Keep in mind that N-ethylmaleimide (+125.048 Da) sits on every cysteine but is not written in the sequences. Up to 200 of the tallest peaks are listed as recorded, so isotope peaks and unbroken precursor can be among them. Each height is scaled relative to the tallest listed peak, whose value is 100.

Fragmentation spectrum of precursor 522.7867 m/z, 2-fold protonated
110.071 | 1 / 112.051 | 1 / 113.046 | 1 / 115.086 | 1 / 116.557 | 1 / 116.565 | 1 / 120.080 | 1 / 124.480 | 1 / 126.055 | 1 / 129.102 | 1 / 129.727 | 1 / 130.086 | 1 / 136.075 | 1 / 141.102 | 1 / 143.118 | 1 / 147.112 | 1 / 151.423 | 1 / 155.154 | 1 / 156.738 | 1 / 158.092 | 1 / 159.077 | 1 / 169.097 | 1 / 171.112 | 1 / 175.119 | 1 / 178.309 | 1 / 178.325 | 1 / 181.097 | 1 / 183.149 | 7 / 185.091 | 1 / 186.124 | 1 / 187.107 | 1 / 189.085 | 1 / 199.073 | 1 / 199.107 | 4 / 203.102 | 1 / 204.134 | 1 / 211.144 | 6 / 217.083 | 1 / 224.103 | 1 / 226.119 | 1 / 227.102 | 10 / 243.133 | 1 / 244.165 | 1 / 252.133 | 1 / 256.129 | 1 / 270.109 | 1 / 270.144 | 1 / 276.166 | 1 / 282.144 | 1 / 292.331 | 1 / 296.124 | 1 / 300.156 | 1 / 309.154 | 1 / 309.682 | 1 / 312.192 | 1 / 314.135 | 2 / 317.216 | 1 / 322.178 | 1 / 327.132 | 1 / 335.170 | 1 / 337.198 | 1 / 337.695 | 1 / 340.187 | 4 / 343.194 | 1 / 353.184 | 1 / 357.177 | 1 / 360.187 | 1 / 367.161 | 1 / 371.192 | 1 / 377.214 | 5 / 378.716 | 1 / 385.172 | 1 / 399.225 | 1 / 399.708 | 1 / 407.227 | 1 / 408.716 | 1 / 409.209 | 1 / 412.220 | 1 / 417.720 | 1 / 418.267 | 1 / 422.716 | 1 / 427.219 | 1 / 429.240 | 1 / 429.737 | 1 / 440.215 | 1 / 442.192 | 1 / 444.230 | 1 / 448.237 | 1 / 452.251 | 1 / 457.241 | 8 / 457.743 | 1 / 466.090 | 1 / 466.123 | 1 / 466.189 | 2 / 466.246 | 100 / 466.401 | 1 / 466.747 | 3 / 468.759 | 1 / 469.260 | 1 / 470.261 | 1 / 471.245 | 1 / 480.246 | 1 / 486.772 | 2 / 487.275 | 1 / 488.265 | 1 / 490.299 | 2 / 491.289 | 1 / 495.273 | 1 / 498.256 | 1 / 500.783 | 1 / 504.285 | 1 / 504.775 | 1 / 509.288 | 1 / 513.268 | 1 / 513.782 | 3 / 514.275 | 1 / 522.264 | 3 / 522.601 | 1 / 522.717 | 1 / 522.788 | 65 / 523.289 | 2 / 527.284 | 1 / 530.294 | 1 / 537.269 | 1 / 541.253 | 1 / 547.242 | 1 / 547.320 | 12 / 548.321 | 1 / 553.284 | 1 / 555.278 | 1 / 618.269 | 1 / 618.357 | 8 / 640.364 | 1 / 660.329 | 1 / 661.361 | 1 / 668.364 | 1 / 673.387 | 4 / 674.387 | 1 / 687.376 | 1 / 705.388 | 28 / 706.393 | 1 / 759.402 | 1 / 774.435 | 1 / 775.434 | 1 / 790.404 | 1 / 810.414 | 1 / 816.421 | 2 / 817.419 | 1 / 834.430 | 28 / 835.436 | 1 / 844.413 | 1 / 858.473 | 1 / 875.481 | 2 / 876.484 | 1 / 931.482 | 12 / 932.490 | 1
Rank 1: LPESAGITTR
Confidence in the match: confident
Mods: none
Molecular formula: C44H77N13O16
Calculated mass: 1043.5611 Da
Explained intensity: 88%
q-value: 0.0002
Measured neutral mass: 1043.559 Da
Order not shown by the fragments: none
Matched peaks: 466.246 y9++, 522.788 p++, 705.388 y7, 834.430 y8, 547.320 y5, 931.482 y9, 227.102 internal-PE, 457.241 y9-H2O++, 618.357 y6, 183.149 a2, 211.144 b2, 377.214 y3, 199.107 internal-PE-CO, 340.187 b3, 466.747 y9++ iso1, 513.782 p-H2O++, 314.135 internal-PES, 523.289 p++ iso1, 816.421 y8-H2O, 490.299 y4, 385.172 internal-PESA, 498.256 b5, 480.246 b5-H2O, 175.119 y1, 427.219 b4, 470.261 a5, 555.278 b6, 835.436 y8 iso1, 276.166 y2, 706.393 y7 iso1, 687.376 y7-H2O, 409.209 b4-H2O, 668.364 b7, 296.124 internal-PES-H2O, 322.178 b3-H2O, 527.284 a6, 457.743 y9-H2O++ iso1, 312.192 a3, 399.225 a4, 417.720 y8++, 185.091 internal-TT-H2O, 548.321 y5 iso1, 640.364 a7, 514.275 p-NH3++, 360.187 y3-NH3, 217.083 internal-ES, 537.269 b6-H2O, 171.112 internal-GI, 932.490 y9 iso1, 199.073 internal-ES-H2O, 442.192 internal-PESAG, 817.419 y8-H2O iso1, 159.077 internal-SA, 408.716 y8-H2O++, 309.682 y6++, 189.085 internal-ES-CO, 530.294 y5-NH3, 158.092 y1-NH3, 143.118 internal-GI-CO, 203.102 internal-TT

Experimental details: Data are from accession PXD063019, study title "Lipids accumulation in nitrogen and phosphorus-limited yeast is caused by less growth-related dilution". Species listed for the study: Yarrowia lipolytica and Rhodotorula toruloides. Protease used: trypsin. MS2 fragmentation method: HCD.